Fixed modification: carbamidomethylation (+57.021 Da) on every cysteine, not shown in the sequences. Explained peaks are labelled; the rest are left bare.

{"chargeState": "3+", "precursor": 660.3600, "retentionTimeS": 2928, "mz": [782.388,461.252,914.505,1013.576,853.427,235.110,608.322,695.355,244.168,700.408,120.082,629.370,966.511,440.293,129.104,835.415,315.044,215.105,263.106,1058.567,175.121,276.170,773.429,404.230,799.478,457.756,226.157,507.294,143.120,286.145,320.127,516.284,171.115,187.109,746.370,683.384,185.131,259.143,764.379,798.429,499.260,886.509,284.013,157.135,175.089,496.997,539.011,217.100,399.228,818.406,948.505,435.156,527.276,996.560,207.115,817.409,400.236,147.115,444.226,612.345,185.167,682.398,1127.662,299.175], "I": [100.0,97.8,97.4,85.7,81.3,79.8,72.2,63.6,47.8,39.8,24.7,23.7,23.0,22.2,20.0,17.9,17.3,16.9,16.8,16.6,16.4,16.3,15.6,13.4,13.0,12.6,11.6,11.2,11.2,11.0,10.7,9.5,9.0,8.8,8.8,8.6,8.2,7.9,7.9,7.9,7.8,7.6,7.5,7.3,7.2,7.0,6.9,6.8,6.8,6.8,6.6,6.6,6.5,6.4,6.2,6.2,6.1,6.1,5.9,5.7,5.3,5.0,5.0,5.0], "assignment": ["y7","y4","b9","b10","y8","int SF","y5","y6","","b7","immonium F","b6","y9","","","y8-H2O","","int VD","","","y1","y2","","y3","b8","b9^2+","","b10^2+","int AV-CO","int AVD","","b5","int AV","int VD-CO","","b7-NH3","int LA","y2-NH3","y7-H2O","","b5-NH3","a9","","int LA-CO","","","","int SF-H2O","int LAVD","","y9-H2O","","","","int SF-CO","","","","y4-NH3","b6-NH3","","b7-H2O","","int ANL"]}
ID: KTTANLAVDVIASSFGQTR
Probability: 99%
Theoretical neutral mass: 1978.0484 Da; Bonds covered: 14 of 18; From protein: Arginase-2, mitochondrial (ARG2, P78540); Taxon: Homo sapiens; Neutral mass: 1978.058 Da; Order not fixed by the main ion series: K1-N5

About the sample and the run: The sample is from Homo sapiens. Fragment ions were generated by HCD.